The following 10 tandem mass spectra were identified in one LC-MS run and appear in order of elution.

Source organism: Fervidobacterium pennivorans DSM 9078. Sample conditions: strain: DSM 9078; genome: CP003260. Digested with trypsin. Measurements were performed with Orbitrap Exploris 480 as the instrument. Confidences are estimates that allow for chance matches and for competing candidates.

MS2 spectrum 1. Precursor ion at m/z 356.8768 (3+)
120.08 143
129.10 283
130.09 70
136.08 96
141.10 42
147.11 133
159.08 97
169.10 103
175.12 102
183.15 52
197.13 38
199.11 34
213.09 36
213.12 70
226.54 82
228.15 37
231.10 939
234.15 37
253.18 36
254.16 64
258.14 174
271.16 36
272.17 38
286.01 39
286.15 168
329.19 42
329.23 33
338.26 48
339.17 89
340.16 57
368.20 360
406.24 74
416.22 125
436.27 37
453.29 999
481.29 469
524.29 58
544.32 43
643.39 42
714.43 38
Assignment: SGIPAVKPGSR [0.90]
Error: -0.2 ppm | Source protein: Orotate phosphoribosyltransferase (pyrE, H9UBR5)
Assignments: 175.12: y1+ | 258.14: b3+ | 271.16: y8+++ | 406.24: y8++ | 416.22: y4+ | 544.32: y5+ | 643.39: y6+ | 714.43: y7+

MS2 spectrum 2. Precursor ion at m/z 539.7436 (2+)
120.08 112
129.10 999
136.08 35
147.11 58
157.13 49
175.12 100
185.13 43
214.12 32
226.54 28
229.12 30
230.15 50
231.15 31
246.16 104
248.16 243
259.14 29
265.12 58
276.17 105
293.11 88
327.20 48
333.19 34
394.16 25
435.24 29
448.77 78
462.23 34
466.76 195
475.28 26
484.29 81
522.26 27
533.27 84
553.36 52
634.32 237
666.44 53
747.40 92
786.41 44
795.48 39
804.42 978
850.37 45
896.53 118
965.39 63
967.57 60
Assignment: IDEGNDYPR [0.90]
Error: -0.1 ppm
Assignments: 136.08: immonium Y | 175.12: y1+ | 229.12: b2+ | 435.24: y3+ | 850.37: y7+ | 965.39: y8+

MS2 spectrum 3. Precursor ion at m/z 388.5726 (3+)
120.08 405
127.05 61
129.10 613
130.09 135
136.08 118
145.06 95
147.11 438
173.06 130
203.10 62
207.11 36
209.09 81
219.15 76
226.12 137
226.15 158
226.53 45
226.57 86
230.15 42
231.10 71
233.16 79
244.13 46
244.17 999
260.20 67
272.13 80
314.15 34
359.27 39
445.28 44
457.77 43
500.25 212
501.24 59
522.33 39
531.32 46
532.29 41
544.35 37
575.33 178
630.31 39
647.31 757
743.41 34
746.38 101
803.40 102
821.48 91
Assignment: LTKAEVYVLK [0.99]
Error: -0.2 ppm | Source protein: Sulfur relay protein TusB/DsrH (Ferpe_0827, H9UBQ0)
Assignments: 129.10: y1-H2O+ | 130.09: y1-NH3+ | 136.08: immonium Y | 147.11: y1+ | 260.20: y2+ | 359.27: y3+ | 522.33: y4+ | 821.48: y7+

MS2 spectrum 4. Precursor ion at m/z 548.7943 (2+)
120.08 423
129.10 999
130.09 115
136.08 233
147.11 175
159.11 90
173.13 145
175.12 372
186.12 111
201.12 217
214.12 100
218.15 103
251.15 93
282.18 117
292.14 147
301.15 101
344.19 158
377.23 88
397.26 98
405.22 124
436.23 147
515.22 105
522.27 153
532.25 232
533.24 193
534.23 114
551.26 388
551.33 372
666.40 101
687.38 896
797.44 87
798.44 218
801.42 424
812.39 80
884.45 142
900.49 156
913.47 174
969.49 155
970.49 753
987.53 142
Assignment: KGDMTYILR [0.90]
Error: -0.6 ppm | Source protein: DUF3798 domain-containing protein (Ferpe_1690, H9UE05)
Assignments: 136.08: immonium Y | 175.12: y1+ | 186.12: b2+ | 301.15: b3+ | 515.22: b5-H2O+ | 533.24: b5+

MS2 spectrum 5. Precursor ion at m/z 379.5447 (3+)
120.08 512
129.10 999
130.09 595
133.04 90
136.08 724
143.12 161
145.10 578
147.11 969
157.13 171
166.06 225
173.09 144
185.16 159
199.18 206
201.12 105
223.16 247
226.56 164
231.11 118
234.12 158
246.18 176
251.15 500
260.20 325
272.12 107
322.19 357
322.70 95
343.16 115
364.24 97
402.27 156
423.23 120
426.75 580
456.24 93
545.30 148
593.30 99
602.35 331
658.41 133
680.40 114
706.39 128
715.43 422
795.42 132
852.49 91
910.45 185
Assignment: LLDDYEKIK [0.99]
Error: -0.2 ppm | Source protein: DUF4895 domain-containing protein (Ferpe_1856, H9UEG3)
Assignments: 129.10: y1-H2O+ | 130.09: y1-NH3+ | 136.08: immonium Y | 147.11: y1+ | 199.18: a2+ | 260.20: y2+ | 680.40: y5+ | 795.42: y6+ | 910.45: y7+

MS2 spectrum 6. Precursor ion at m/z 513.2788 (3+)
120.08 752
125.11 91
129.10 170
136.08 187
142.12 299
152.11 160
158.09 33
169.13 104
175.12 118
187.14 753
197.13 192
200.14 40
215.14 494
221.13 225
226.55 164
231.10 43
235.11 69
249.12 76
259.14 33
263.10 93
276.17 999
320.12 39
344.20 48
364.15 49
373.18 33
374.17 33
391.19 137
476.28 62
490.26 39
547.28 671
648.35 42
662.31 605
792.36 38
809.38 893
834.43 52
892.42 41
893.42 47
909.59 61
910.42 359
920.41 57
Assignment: ELGYIKDATATSLR [0.90]
Error: -0.1 ppm | Source protein: Transcriptional regulator (Ferpe_0847, H9UBS0)
Assignments: 136.08: immonium Y | 158.09: y1-NH3+ | 175.12: y1+ | 215.14: a2+ | 476.28: y4+ | 648.35: y12++ | 834.43: y8+
Likely co-fragmented peptide: LTFDGVDTR, charge 2, m/z 512.26; its peaks: 276.17: y2+ | 391.19: y3+ | 490.26: y4+ | 547.28: y5+ | 662.31: y6+ | 809.38: y7+ | 910.42: y8+

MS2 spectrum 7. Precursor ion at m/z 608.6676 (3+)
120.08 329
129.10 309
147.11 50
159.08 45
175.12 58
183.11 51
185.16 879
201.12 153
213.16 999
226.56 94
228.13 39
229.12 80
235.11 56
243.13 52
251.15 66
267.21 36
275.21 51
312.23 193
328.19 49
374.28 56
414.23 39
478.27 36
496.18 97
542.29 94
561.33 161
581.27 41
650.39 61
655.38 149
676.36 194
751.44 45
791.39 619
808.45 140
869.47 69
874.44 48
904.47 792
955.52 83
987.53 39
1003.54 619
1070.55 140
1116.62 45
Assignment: GEKVQLVDFGTFEVKK [0.99]
Error: -1.1 ppm | Source protein: Bacterial nucleoid DNA-binding protein (Ferpe_0009, H9U9H9)
Assignments: 120.08: immonium F | 129.10: y1-H2O+ | 147.11: y1+ | 159.08: a2+ | 275.21: y2+ | 328.19: b6++ | 374.28: y3+ | 414.23: b4+ | 478.27: y8++ | 542.29: b5+ | 650.39: y5+ | 655.38: b6+ | 751.44: y6+ | 808.45: y7+ | 869.47: b8+ | 955.52: y8+ | 1070.55: y9+
Likely co-fragmented peptide: VLVIDDSVVTR, charge 2, m/z 608.35; its peaks: 175.12: y1+ | 213.16: b2+ | 312.23: b3+ | 561.33: y5+ | 676.36: y6+ | 791.39: y7+ | 904.47: y8+ | 1003.54: y9+ | 1116.62: y10+

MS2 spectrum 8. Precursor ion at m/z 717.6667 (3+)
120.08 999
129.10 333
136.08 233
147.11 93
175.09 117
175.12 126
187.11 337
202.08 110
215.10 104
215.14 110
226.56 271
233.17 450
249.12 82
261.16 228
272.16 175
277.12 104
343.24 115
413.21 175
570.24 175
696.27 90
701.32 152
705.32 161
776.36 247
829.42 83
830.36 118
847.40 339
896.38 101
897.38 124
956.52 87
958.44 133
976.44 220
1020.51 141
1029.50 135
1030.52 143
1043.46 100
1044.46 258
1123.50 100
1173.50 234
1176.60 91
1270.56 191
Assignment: FHNGNPLTPEDVEYSFER [0.90]
Error: +3.6 ppm | Source protein: ABC-type dipeptide transport system, periplasmic component (Ferpe_0761, H9UBI5)
Assignments: 120.08: immonium F | 136.08: immonium Y | 175.12: y1+ | 570.24: b5+ | 701.32: y5+ | 830.36: y6+ | 1044.46: y8+ | 1173.50: y9+ | 1270.56: y10+

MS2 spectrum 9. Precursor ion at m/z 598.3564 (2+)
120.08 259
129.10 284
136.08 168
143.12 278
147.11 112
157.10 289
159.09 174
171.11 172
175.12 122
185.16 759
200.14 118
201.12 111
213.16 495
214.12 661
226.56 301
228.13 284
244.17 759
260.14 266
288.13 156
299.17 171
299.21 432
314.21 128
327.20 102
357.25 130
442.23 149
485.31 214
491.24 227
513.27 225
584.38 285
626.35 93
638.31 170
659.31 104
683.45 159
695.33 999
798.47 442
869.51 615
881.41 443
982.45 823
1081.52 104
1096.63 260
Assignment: VGGLADVVGALPK [0.99]
Error: +0.9 ppm | Source protein: Glycogen synthase (glgA, H9UAQ9)
Assignments: 129.10: a2+ | 147.11: y1+ | 157.10: b2+ | 214.12: b3+ | 228.13: int GGL | 244.17: y2+ | 299.17: int GGLA | 299.21: a4+ | 327.20: b4+ | 357.25: y3+ | 485.31: y5+ | 513.27: b6+ | 584.38: y6+ | 683.45: y7+ | 798.47: y8+ | 869.51: y9+ | 1096.63: y12+
Likely co-fragmented peptide: IVTWGFGAMGR, charge 2, m/z 597.81; its peaks: 175.12: y1+ | 213.16: b2+ | 314.21: b3+ | 491.24: y5+ | 638.31: y6+ | 695.33: y7+ | 881.41: y8+ | 982.45: y9+ | 1081.52: y10+

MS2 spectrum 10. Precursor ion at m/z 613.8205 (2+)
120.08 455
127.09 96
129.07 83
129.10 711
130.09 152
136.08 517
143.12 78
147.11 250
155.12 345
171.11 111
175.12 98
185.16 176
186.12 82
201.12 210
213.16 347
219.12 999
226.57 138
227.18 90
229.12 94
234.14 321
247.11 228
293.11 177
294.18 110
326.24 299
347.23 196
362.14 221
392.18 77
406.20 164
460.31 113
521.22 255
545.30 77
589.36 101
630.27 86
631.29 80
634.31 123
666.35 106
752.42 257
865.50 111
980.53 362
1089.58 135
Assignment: M[Oxidation]VDIYEIISK [0.99]
Error: +0.0 ppm | Source protein: Pilus retraction protein PilT (Ferpe_0773, H9UBJ7)
Assignments: 129.10: y1-H2O+ | 130.09: y1-NH3+ | 136.08: immonium Y | 147.11: y1+ | 201.12: int IS | 219.12: a2+ | 227.18: int II | 229.12: int DI | 234.14: y2+ | 247.11: b2+ | 293.11: int YE | 347.23: y3+ | 362.14: b3+ | 392.18: int DIY | 406.20: int IYE | 460.31: y4+ | 521.22: int DIYE | 589.36: y5+ | 752.42: y6+ | 865.50: y7+ | 980.53: y8+